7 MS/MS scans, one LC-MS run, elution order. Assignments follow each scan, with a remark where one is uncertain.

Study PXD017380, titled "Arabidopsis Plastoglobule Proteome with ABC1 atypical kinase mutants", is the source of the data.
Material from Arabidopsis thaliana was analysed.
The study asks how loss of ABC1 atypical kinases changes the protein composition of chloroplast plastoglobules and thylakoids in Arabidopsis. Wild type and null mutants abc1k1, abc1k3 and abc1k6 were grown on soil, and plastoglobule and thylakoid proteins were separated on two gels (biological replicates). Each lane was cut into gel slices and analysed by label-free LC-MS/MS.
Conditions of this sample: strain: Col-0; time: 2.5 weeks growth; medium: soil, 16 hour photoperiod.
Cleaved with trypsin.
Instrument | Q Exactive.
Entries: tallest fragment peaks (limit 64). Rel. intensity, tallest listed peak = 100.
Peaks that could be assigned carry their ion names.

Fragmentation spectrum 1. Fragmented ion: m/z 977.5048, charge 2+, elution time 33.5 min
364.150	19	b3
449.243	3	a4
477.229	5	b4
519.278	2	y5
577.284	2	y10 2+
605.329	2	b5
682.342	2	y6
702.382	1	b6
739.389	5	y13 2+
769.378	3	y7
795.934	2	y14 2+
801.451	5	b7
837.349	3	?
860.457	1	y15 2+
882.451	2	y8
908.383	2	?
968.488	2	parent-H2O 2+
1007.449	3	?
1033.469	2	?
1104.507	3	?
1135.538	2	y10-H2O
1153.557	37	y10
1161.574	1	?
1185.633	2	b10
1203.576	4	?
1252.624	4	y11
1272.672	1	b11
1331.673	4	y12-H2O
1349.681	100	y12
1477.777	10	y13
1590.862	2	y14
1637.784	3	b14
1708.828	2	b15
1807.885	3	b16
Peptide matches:
1) YAELKPVPC[Propionamide]LSYSDAVK | 75%

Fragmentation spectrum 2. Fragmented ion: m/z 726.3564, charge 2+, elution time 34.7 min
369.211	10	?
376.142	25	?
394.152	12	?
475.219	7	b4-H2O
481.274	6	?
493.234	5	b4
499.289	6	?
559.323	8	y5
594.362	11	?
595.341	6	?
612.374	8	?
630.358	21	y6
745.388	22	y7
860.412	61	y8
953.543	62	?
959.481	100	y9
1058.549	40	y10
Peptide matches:
1) ETYVVDDAGVLS[Formyl]R | 85%

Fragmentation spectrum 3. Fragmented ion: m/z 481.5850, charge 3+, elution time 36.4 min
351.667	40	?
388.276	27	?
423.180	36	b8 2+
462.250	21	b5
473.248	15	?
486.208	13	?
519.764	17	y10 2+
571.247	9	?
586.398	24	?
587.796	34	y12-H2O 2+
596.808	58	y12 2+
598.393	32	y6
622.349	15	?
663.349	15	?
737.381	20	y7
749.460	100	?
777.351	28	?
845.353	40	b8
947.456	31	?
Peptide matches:
1) LHPGGPFDPLGLAK with an aluminium ion in place of three protons (+23.958 Da); the site is not settled | 40%

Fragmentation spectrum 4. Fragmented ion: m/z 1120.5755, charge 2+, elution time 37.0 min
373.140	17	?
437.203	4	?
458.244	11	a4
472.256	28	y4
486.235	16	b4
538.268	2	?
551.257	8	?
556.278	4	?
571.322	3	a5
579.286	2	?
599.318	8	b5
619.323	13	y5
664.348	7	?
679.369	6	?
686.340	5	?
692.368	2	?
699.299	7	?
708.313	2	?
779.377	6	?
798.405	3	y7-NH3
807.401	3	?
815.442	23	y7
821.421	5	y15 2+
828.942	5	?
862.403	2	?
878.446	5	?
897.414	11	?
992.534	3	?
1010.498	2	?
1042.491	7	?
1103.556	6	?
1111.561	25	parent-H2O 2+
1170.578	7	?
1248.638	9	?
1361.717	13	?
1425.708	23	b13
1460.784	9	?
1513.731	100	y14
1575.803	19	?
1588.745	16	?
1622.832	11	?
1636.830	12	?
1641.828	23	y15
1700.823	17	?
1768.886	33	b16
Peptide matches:
1) WADIIKPGS[Formyl]VNTDPVFPNNK | 20%
2) WADIIKPGSVNT[Formyl]DPVFPNNK | 15%
Too few site-determining ions to place the modification firmly.

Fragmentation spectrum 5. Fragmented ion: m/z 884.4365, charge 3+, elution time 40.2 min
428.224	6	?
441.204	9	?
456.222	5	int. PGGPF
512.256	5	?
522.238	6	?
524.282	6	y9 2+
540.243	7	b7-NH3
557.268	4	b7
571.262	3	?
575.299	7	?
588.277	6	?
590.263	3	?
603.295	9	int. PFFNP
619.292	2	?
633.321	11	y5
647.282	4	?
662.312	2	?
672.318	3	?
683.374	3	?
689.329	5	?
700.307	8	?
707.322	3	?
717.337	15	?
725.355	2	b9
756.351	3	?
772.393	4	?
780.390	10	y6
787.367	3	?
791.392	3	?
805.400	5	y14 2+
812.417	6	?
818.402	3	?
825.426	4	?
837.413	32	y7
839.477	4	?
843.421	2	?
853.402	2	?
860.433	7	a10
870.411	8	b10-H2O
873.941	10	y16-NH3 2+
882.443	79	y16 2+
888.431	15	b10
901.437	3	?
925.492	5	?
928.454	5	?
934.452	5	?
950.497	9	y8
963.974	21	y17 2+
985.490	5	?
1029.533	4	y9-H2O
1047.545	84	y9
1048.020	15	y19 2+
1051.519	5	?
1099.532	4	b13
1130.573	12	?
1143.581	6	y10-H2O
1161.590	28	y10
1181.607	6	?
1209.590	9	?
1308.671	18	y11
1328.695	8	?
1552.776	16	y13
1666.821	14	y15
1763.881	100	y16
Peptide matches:
1) GLAGSGNPAYPGGPFFNPLGFGK[Carbamidomethyl]DEK | 55%
2) GLAGSGNPAYPGGPFFNPLGFGKDE[Carbamidomethyl]K | 5%
3) GLAGSGNPAYPGGPFFNPLGFGKD[Carbamidomethyl]EK | 5%
4) GLAGSGNPAYPGGPFFNPLGFGKDEK[Carbamidomethyl] | 5%
Too few site-determining ions to place the modification firmly.

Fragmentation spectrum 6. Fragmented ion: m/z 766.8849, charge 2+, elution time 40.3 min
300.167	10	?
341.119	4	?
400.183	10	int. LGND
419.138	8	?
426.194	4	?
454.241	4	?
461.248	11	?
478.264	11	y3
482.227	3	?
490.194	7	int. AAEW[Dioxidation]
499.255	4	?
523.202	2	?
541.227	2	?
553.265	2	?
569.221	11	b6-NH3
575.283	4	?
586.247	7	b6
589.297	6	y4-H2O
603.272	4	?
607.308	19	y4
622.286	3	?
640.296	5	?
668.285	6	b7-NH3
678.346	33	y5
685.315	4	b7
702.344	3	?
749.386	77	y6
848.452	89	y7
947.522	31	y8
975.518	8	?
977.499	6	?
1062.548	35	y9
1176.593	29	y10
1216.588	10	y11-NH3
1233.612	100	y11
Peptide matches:
1) DALGNDVVAAEW[Dioxidation]LK | 90%

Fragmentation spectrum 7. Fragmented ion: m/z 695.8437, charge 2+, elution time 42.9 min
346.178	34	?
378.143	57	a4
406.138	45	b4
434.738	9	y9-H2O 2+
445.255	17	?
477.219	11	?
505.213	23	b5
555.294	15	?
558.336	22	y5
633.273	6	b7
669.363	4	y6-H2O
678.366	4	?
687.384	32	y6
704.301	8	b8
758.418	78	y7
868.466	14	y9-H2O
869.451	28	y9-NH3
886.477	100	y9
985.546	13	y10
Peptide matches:
1) M[Oxidation]SGNVGAAEARPSK | 65%
2) M[Oxidation]SGNGVAAEARPSK | 10%
The order of two neighbouring residues is in doubt.